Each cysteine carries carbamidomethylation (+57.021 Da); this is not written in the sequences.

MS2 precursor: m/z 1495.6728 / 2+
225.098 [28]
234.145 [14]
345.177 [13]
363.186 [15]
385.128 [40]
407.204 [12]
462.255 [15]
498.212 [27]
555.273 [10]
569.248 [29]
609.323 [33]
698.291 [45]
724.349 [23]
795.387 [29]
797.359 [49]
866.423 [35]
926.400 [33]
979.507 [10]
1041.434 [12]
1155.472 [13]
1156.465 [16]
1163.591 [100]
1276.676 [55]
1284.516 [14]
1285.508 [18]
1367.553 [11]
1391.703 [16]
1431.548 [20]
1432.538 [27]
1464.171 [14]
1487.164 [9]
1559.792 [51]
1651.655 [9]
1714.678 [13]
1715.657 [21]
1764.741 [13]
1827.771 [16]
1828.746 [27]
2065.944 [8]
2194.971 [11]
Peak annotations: 234.15 is y2 +SK | 363.19 is y3 +E | 462.26 is y4 +V | 609.32 is y5 +F | 724.35 is y6 +D | 795.39 is y7 +A | 866.42 is y8 +A | 979.51 is y9 +L | 1163.59 is y11 +PS | 1276.68 is y12 +L | 1391.70 is y13 +D | 1559.79 is y15 +PA | 225.10 is b2 +SH | 385.13 is b3 +C | 498.21 is b4 +I | 569.25 is b5 +A | 698.29 is b6 +E | 797.36 is b7 +V | 926.40 is b8 +E | 1155.47 is b10 +ND | 1284.52 is b11 +E | 1431.55 is b12 +M[+15.9949] | 1714.68 is b15 +PAD | 345.18 is y3-18 | 1367.55 is b12-64 | 1487.16 is p-17^2 | 555.27 is internal PSLAAD | 1156.47 is b10 isotope
Best hit: SHCIAEVENDEM[+15.9949]PADLPSLAADFVESK, 0.99
Modified residues: oxidation on M12 | Precursor error: -0.4 ppm | Intensity explained: 80% | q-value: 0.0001 | Order not fixed by the main ion series: S1-H2, N9-D10, P13-A14, P17-S18, S26-K27

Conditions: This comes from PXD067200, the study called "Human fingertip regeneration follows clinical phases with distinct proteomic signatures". The sample was taken from Homo sapiens. The sample: material: wound fluid; clinical group: fingertip amputation wound; treatment: silicone finger cap. Digest: trypsin. Spectrometer: Q Exactive HF.